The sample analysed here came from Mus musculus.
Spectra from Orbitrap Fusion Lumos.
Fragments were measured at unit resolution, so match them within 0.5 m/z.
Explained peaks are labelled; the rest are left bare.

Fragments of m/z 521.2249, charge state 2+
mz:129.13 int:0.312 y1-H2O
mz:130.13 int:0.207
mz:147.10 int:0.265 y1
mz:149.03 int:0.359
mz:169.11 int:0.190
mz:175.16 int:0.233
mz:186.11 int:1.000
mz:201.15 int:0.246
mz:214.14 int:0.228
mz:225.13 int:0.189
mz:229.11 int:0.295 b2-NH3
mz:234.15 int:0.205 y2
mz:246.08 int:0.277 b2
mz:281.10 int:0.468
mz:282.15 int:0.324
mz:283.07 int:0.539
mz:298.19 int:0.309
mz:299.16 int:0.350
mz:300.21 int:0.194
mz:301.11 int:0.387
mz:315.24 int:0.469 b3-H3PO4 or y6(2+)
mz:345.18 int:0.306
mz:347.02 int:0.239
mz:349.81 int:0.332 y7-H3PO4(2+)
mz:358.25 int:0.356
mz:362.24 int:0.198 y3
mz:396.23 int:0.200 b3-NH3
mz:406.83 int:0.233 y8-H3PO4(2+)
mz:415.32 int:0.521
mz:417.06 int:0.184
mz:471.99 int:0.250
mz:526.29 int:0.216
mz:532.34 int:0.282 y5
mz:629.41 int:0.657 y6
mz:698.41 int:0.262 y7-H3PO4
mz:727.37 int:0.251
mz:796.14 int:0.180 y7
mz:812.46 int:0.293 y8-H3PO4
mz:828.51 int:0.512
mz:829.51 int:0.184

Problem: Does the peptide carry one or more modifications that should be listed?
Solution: Yes, specifically phosphorylation on S3.

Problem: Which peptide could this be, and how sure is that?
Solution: {"MNS(+79.97)PGLQSK": "99%"}

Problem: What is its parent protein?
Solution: Citron Rho-interacting kinase (Cit, P49025), residues 1456 to 1464.

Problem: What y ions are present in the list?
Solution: y1, y2, y3, y5, y6 and y7.